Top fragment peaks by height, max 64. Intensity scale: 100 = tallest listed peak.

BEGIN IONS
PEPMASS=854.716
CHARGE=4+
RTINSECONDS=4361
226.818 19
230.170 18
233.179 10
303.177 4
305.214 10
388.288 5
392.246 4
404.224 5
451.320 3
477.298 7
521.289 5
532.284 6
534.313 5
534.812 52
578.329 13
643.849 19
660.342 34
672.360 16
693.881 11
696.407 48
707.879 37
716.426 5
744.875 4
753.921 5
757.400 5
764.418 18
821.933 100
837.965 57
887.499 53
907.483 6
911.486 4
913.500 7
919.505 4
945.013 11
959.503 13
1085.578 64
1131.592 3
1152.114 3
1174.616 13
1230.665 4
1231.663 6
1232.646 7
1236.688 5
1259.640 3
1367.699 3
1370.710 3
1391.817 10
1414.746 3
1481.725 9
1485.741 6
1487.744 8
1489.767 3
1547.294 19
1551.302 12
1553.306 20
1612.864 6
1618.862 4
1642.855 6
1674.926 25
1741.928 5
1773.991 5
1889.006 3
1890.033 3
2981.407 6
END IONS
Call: (+304.21)-SEK(+304.21)DSMGAIDVPADK(+304.21)LWGAQTQR (99%)
Chemical formula: C130[13C]21H246N34[15N]6O46S
Calculated monoisotopic mass: 3414.8387 Da
Matched intensity: 68%
Measured neutral mass: 3414.835 Da
Residues the ladder does not order: P12-A13, L16-W17, G18-A19, Q22-R23
Fragment matches:
  303.177 y2+
  305.214 tag ion
  392.246 b1+
  404.224 y3+
  477.298 b3++
  521.289 b2+
  532.284 y4+
  534.812 b4++
  578.329 b5++
  643.849 b6++
  660.342 y6+
  672.360 b7++
  696.407 y9++
  707.879 b8++
  716.426 internal PADK(+304.21)
  753.921 y10++
  764.418 b9++
  821.933 b10++
  837.965 y12++
  887.499 y13++
  911.486 b12-NH3++
  919.505 b17+++
  945.013 y14++
  959.503 y8+
  1174.616 y19++
  1391.817 y9+
  1414.746 b8+
  1612.864 b22-NH3++
  1642.855 b10+
  1674.926 y12+
  1741.928 b11+
  1773.991 y13+
  1889.006 y14+

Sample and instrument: Digestion: trypsin. Instrument used: Orbitrap Fusion Lumos.